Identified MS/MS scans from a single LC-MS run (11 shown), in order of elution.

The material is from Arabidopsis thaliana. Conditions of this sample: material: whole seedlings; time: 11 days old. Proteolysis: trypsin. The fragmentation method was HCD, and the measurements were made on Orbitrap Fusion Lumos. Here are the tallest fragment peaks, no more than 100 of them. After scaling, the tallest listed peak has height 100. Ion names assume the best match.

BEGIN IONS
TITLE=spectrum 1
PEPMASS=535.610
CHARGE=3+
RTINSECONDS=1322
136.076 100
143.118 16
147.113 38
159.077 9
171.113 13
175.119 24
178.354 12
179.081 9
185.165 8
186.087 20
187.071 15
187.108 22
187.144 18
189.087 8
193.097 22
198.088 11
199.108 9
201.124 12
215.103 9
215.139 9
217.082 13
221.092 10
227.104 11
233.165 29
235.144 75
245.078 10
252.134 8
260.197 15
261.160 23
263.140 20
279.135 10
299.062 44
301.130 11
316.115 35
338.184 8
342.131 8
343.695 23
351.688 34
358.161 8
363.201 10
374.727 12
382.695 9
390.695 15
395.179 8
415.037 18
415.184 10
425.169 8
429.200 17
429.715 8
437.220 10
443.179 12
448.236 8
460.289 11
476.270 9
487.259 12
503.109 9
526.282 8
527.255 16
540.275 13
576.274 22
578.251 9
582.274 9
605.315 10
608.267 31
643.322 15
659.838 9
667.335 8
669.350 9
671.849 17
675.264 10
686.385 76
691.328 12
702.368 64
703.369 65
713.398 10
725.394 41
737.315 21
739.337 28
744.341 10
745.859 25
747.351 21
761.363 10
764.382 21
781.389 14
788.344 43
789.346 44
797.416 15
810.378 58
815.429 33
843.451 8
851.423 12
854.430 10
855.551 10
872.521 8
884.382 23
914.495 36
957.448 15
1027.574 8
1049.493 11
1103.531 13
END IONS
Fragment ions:
  147.113 y1
  460.289 y4
  686.385 y6
  343.695 y6²⁺
  815.429 y7
  914.495 y8
  1027.574 y9
  671.849 y12²⁺
  448.236 y12³⁺
  263.140 b2
  578.251 b5
  691.328 b6
  669.350 y6-NH3
  797.416 y7-H2O
  235.144 a2
  316.115 internal-ADE
  358.161 internal-DEI
  415.184 internal-VADE
  429.200 internal-ADEI
  540.275 internal-PEANK
  136.076 imm(Y)
Best candidate: YVADEIVEPEANKK, 0.99
Likely co-fragmented peptide: LGDSKGDDIPEDTIK, charge 3, m/z 534.93; its peaks: b2 171.113, y2 260.197, y4 476.270, y5 605.315, y6 702.368, b8 788.344

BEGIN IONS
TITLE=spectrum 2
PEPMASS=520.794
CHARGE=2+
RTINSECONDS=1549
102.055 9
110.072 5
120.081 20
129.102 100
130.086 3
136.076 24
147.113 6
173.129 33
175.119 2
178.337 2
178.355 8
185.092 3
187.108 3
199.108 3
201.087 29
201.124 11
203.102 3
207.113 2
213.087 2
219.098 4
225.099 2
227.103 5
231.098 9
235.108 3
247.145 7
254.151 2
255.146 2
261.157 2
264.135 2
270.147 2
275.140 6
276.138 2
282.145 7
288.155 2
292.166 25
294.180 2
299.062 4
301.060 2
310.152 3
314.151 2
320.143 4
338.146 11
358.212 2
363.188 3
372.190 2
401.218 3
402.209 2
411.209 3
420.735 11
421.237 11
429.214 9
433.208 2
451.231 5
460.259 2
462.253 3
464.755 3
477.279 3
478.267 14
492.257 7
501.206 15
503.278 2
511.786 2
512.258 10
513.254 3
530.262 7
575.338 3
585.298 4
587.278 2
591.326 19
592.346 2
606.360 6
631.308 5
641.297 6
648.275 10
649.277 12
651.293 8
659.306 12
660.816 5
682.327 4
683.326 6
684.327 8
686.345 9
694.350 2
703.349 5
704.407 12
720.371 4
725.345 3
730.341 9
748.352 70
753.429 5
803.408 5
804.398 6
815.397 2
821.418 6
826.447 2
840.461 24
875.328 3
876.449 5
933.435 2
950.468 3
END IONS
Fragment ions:
  147.113 y1
  294.180 y2
  478.267 y4
  606.360 y5
  753.429 y6
  840.461 y7
  420.735 y7²⁺
  477.279 y8²⁺
  201.124 b2
  288.155 b3
  129.102 y1-H2O
  130.086 y1-NH3
  460.259 y4-H2O
  270.147 b3-H2O
  173.129 a2
  511.786 precursor-H2O²⁺
  120.081 imm(F)
  421.237 y7²⁺+i
Best candidate: SLSFKPSFK, 0.99

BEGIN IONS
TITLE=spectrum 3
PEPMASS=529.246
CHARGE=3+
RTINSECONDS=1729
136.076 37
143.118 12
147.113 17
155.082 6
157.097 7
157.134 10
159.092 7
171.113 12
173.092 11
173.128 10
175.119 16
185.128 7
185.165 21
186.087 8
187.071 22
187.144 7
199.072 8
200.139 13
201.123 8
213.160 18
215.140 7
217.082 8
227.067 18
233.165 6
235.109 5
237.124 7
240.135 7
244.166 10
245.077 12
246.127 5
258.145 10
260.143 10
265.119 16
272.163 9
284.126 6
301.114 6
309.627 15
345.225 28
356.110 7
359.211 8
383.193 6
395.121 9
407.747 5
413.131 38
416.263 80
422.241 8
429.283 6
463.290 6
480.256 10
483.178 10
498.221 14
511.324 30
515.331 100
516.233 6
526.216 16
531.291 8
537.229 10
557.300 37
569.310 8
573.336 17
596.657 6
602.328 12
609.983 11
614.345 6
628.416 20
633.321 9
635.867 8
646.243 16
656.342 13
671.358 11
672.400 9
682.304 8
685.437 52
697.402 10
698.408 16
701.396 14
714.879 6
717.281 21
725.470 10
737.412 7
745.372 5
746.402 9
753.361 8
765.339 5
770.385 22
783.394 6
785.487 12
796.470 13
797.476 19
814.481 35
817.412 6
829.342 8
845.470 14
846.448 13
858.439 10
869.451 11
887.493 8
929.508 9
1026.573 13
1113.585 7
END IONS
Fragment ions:
  147.113 y1
  422.241 y3
  569.310 y4
  656.342 y5
  770.385 y6
  869.451 y7
  483.178 b4
  646.243 b5
  717.281 b6
  258.145 y2-NH3
  753.361 y6-NH3
  136.076 imm(Y)
Best candidate: AHC[Carbamidomethyl]NYAVNSFFQK, 0.90
Likely co-fragmented peptide: EDEGLVAGIR, charge 2, m/z 529.78; its peaks: y1 175.119, b2 245.077, y3 345.225, y4 416.263, y5 515.331, y6 628.416, y7 685.437, y8 814.481, y9 929.508

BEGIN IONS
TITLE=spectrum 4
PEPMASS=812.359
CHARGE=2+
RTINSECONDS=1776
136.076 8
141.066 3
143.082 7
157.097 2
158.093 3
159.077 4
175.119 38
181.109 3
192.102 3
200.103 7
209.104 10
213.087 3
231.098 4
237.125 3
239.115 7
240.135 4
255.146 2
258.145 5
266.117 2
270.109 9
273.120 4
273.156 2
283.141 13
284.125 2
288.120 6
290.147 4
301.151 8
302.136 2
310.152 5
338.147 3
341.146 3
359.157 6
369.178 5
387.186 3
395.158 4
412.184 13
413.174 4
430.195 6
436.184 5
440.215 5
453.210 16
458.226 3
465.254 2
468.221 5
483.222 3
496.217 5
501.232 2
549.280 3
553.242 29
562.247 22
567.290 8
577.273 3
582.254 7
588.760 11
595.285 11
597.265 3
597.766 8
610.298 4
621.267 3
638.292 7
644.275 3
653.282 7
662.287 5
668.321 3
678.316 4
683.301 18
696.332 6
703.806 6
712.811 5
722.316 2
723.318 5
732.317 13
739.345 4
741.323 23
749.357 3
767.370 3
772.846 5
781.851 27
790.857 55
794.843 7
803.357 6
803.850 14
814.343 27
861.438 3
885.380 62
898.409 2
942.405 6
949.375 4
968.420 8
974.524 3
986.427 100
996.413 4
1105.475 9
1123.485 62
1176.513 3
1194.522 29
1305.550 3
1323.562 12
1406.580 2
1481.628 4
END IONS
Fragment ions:
  175.119 y1
  290.147 y2
  453.210 y3
  582.254 y4
  683.301 y5
  814.343 y6
  885.380 y7
  157.097 b2
  739.345 b7
  158.093 y1-NH3
  273.120 y2-NH3
  436.184 y3-NH3
  722.316 b7-NH3
  803.357 precursor-H2O²⁺
  803.850 precursor-NH3²⁺
  341.146 internal-QET-H2O
  359.157 internal-QET
  496.217 internal-QETH
  136.076 imm(Y)
Best candidate: VGQETHSAMTEYDR, 0.99

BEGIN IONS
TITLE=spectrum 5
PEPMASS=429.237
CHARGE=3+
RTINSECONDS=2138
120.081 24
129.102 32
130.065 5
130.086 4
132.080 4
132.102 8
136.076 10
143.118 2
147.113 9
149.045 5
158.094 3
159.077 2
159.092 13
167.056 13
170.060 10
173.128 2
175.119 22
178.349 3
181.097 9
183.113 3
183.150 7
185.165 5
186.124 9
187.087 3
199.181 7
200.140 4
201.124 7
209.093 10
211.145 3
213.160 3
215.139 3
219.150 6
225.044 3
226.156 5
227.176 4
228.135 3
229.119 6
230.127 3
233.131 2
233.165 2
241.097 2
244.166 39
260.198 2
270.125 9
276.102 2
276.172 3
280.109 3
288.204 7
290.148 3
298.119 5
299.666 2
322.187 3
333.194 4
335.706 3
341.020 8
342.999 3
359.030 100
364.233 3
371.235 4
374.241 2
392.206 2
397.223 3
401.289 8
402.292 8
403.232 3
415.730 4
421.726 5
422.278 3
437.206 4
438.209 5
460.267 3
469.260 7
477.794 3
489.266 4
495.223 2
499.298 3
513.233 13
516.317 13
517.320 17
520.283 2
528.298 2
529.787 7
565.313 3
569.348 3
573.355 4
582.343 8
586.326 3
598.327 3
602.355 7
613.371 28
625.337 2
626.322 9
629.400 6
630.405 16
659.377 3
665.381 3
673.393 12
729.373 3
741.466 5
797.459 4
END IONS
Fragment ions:
  147.113 y1
  422.278 y3
  569.348 y4
  797.459 y6
  520.283 y8²⁺
  129.102 y1-H2O
  130.086 y1-NH3
  219.150 a2
  333.194 a3
  120.081 imm(F)
Best candidate: VFNQDLFFKK, 0.90
Likely co-fragmented peptide: ESAKDIINVKPLIDR, charge 4, m/z 428.50; its peaks: y1 175.119, y2 290.148, y3 403.232, y4 516.317, y5 613.371, y6 741.466

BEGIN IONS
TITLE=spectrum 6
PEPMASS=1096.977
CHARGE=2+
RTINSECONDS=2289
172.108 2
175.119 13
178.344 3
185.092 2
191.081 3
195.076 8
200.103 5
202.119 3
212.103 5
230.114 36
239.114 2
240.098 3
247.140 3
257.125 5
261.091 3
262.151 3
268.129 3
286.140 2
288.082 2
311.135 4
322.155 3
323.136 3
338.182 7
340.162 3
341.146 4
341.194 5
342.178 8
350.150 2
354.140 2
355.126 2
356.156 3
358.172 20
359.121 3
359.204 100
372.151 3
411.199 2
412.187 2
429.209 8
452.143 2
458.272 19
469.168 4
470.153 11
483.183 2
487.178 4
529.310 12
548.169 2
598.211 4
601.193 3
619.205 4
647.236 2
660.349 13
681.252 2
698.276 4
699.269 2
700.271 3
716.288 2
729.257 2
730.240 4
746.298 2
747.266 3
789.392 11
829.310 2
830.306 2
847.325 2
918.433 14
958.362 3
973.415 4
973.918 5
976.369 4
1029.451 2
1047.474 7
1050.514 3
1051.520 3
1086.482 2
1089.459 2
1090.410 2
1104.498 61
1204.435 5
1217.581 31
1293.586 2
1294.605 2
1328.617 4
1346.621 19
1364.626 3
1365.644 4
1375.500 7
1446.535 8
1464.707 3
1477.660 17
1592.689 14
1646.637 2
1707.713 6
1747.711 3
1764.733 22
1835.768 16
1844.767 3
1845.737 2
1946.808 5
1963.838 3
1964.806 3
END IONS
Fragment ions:
  175.119 y1
  262.151 y2
  359.204 y3
  458.272 y4
  529.310 y5
  660.349 y6
  789.392 y7
  918.433 y8
  1047.474 y9
  1104.498 y10
  1217.581 y11
  1346.621 y12
  1477.660 y13
  1592.689 y14
  1707.713 y15
  1764.733 y16
  1835.768 y17
  1963.838 y18
  230.114 b2
  358.172 b3
  429.209 b4
  716.288 b7
  847.325 b8
  976.369 b9
  1089.459 b10
  341.194 y3-H2O
  342.178 y3-NH3
  1086.482 y10-H2O
  1328.617 y12-H2O
  1747.711 y16-NH3
  1946.808 y18-NH3
  973.415 y18-H2O²⁺
  212.103 b2-H2O
  340.162 b3-H2O
  341.146 b3-NH3
  411.199 b4-H2O
  412.187 b4-NH3
  698.276 b7-H2O
  829.310 b8-H2O
  830.306 b8-NH3
  958.362 b9-H2O
  1646.637 b15-H2O
  202.119 a2
  172.108 internal-QA-CO
  185.092 internal-PS
  200.103 internal-QA
  257.125 internal-QQ
  261.091 internal-ME
  288.082 internal-GDD
  359.121 internal-AGDD
  372.151 internal-QAGD
  973.918 y18-H2O²⁺+i
Best candidate: TQQAGDDMEIGEEEMAVPSR, 0.99
Likely co-fragmented peptide: YWPTSIAGNGGC[Carbamidomethyl]TESC[Carbamidomethyl]DYR, charge 2, m/z 1097.45; its peaks: y2 338.182, b2 350.150, y5 700.271, y10 1204.435, y12 1375.500, y13 1446.535

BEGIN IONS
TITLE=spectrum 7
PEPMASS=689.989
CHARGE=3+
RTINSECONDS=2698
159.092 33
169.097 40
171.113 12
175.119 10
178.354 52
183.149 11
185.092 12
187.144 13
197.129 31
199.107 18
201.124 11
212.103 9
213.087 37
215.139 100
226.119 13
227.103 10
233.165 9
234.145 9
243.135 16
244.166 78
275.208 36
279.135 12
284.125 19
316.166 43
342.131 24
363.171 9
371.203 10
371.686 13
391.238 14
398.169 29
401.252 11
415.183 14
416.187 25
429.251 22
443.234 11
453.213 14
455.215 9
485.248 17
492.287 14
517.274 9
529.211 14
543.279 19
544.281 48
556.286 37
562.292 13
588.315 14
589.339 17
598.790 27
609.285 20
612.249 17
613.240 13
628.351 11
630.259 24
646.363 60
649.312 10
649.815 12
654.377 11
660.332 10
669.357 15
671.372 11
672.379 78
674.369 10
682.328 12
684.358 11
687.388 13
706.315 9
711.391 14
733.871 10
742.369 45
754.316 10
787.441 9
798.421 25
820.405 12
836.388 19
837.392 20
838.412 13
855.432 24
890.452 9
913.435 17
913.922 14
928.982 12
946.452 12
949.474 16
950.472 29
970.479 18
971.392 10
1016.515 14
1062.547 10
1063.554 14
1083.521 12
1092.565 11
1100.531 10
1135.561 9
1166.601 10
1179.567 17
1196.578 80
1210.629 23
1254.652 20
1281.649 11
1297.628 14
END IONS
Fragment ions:
  234.145 y2
  371.203 y3
  485.248 y4
  556.286 y5
  742.369 y6
  371.686 y6²⁺
  970.479 y8
  1196.578 y10
  598.790 y10²⁺
  1297.628 y11
  649.312 y11²⁺
  243.135 b2
  455.215 b4
  363.171 y6-NH3²⁺
  838.412 y7-NH3
  706.315 y12-NH3²⁺
  754.316 b7-NH3
  215.139 a2
  284.125 internal-PDA
  342.131 internal-PED
  398.169 internal-PDAN
  529.211 internal-PDANM
  630.259 internal-PDANMT
  159.092 imm(W)
  649.815 y11²⁺+i
Best candidate: ELPDANMTPEDLWANHSK, 0.99

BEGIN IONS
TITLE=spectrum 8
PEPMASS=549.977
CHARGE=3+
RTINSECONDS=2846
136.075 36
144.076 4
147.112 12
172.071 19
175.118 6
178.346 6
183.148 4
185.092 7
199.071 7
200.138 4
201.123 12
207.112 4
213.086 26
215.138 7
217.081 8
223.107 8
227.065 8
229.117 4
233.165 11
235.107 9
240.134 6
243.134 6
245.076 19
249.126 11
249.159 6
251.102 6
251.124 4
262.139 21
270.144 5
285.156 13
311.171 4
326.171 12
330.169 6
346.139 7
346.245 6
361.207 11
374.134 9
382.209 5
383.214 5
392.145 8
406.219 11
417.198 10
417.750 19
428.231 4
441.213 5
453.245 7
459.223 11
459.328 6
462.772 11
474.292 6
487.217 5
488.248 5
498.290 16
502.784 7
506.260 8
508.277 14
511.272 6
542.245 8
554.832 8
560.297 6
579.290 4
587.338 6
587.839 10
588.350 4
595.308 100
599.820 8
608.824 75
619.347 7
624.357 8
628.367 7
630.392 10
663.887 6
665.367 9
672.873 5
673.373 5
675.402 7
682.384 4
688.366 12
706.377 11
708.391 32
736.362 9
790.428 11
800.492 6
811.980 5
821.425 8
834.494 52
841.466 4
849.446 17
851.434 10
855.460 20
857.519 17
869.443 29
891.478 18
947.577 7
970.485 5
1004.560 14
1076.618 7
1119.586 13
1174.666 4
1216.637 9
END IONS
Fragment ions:
  175.118 y1
  383.214 y3
  511.272 y4
  624.357 y5
  834.494 y7
  417.750 y7²⁺
  947.577 y8
  474.292 y8²⁺
  1076.618 y9
  682.384 y12²⁺
  172.071 b2
  285.156 b3
  459.223 b5
  441.213 b5-H2O
  144.076 a2
Best candidate: NGISSLELPLIQHAR, 0.99
Likely co-fragmented peptide: EDFISFVDK, charge 2, m/z 550.27; its peaks: y1 147.112, b2 245.076, y2 262.139, y3 361.207, b3 392.145, y4 508.277, y5 595.308, y6 708.391, y7 855.460, y8 970.485

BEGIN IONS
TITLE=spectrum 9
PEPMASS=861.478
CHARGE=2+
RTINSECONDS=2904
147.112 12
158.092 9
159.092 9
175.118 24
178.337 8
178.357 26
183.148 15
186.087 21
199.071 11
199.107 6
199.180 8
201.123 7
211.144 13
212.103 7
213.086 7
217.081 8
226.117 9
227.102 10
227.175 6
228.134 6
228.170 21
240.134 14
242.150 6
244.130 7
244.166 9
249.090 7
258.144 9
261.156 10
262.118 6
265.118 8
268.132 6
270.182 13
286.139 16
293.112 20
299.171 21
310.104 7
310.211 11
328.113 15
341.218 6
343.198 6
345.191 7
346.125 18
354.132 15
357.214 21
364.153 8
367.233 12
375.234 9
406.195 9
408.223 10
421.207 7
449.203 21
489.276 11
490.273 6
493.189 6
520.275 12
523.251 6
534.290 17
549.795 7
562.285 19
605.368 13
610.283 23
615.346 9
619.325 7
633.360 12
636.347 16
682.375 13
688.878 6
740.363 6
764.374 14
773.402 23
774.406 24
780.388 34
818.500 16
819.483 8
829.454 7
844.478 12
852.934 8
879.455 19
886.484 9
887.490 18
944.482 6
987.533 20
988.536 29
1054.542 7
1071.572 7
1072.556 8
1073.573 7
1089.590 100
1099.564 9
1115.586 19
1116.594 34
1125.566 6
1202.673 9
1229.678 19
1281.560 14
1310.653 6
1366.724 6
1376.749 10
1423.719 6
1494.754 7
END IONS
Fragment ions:
  147.112 y1
  261.156 y2
  408.223 y3
  523.251 y4
  610.283 y5
  780.388 y7
  879.455 y8
  1089.590 y10
  1202.673 y11
  228.170 b2
  357.214 b3
  520.275 b4
  633.360 b5
  244.130 y2-NH3
  1071.572 y10-H2O
  1072.556 y10-NH3
  211.144 b2-NH3
  615.346 b5-H2O
  605.368 a5
  240.134 internal-GIS-H2O
  258.144 internal-GIS
  270.182 internal-IVG
  310.211 internal-PIV
  367.233 internal-PIVG
  406.195 internal-EYI
  421.207 internal-KEY
  534.290 internal-KEYI
Best candidate: VKEYIPIVGISDFNK, 0.99
Likely co-fragmented peptide: ESEFLQTLHFNSLR, charge 2, m/z 860.94; its peaks: y1 175.118, b2 217.081, b3 346.125, y3 375.234, y4 489.276, b4 493.189, y5 636.347, y6 773.402, y7 886.484, y8 987.533, y9 1115.586

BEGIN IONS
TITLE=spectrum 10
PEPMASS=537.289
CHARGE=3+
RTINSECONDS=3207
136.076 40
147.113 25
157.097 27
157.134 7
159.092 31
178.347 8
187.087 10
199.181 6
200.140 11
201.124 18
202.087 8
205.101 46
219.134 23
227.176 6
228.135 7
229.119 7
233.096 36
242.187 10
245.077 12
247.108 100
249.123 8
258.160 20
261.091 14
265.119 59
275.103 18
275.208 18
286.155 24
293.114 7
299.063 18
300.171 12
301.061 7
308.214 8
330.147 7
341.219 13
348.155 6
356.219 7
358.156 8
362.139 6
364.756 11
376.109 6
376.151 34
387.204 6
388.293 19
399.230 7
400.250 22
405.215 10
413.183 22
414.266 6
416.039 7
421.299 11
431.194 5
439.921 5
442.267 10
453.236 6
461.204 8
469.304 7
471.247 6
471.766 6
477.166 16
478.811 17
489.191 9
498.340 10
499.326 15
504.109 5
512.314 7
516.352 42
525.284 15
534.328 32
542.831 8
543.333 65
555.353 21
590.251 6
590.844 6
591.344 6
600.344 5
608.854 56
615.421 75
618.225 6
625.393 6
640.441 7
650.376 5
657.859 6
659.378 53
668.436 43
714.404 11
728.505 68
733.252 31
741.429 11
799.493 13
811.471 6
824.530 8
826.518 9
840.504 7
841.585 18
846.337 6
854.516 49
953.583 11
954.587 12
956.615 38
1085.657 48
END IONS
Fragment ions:
  147.113 y1
  275.208 y2
  388.293 y3
  516.352 y4
  615.421 y5
  308.214 y5²⁺
  728.505 y6
  364.756 y6²⁺
  841.585 y7
  421.299 y7²⁺
  956.615 y8
  478.811 y8²⁺
  1085.657 y9
  543.333 y9²⁺
  608.854 y10²⁺
  659.378 y11²⁺
  439.921 y11³⁺
  293.114 b2
  498.340 y4-H2O
  499.326 y4-NH3
  534.328 y9-H2O²⁺
  600.344 y10-NH3²⁺
  650.376 y11-H2O²⁺
  275.103 b2-H2O
  376.151 b3-H2O
  265.119 a2
  199.181 internal-IL-CO
  200.140 internal-VQ-CO
  201.124 internal-DI-CO
  205.101 internal-TM-CO
  227.176 internal-IL
  228.135 internal-VQ
  229.119 internal-DI
  233.096 internal-TM
  242.187 internal-LK
  245.077 internal-ED
  261.091 internal-ME
  341.219 internal-LVQ
  362.139 internal-TME
  471.247 internal-EDIL
  477.166 internal-TMED
  136.076 imm(Y)
Best candidate: EYTMEDILVQLKK, 0.99

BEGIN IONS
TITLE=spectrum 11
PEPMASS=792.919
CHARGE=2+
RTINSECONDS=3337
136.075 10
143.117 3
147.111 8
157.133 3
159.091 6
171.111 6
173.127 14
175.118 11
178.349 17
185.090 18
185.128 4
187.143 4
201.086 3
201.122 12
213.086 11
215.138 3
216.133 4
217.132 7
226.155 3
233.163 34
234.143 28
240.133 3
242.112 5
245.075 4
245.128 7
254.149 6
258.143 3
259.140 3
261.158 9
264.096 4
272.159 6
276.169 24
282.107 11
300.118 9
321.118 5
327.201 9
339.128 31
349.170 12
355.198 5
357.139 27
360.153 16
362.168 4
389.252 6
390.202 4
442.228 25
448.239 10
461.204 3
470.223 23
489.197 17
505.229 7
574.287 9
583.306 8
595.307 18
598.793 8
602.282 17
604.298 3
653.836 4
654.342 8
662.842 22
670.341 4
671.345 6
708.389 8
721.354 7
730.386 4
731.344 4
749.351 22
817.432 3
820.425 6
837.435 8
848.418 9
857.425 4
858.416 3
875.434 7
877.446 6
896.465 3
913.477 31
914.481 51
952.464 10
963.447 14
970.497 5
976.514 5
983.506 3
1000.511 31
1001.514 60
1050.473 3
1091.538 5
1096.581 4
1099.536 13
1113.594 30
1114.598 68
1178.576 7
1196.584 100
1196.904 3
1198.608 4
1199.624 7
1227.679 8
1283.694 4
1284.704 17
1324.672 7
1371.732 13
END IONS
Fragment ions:
  147.111 y1
  234.143 y2
  349.170 y3
  448.239 y4
  595.307 y5
  708.389 y6
  837.435 y7
  952.464 y8
  1099.536 y9
  1196.584 y10
  598.793 y10²⁺
  1324.672 y11
  662.842 y11²⁺
  261.158 b2
  389.252 b3
  877.446 b7
  216.133 y2-H2O
  1178.576 y10-H2O
  653.836 y11-H2O²⁺
  730.386 b6-H2O
  233.163 a2
  360.153 internal-PFD
  362.168 internal-FVD
  390.202 internal-ELF
  489.197 internal-PFDE
  505.229 internal-FDEL
  602.282 internal-PFDEL
  749.351 internal-PFDELF
Best candidate: LFKPFDELFVDSK, 0.99
Likely co-fragmented peptide: DPSGILSPYTYTLR, charge 2, m/z 791.91; its peaks: y1 175.118, b2 213.086, b3 300.118, b4 357.139, b5 470.223, b6 583.306, b7 670.341, y7 913.477, y8 1000.511, y9 1113.594, y11 1283.694